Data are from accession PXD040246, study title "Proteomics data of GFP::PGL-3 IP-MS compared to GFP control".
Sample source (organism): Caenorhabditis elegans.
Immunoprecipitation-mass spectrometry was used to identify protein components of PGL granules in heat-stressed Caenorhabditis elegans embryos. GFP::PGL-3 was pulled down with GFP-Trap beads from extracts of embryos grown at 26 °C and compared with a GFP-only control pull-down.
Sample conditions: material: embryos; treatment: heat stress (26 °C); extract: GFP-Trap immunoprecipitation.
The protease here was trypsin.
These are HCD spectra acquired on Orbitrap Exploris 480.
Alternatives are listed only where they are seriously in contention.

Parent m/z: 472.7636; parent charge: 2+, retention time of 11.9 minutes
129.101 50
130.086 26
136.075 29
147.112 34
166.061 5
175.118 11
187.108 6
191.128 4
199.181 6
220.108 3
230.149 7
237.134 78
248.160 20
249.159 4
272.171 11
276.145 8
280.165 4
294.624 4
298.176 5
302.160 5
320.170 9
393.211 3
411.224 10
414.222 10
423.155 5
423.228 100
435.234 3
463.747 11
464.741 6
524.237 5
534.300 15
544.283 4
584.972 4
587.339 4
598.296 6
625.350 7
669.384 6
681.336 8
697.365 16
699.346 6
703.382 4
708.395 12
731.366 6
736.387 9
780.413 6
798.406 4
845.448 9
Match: VHT(-h2o)TIYTK, 0.90
Elemental formula: C44H69N11O12
Calculated monoisotopic mass: 943.5127 Da
Share of listed intensity explained: 75%
Stretches of unproven order: T4-I5
Fragment ions: 147.112 y1+; 248.160 y2+; 411.224 y3+; 625.350 y5+; 708.395 y6+; 845.448 y7+; 423.228 y7++; 237.134 b2+; 320.170 b3+; 534.300 b5+; 697.365 b6+; 798.406 b7+; 129.101 y1-H2O+; 130.086 y1-NH3+; 230.149 y2-H2O+; 393.211 y3-H2O+; 414.222 y7-H2O++; 302.160 b3-H2O+; 280.165 internal T(-h2o)TI-H2O; 298.176 internal T(-h2o)TI; 435.234 internal HT(-h2o)TI; 136.075 Y immonium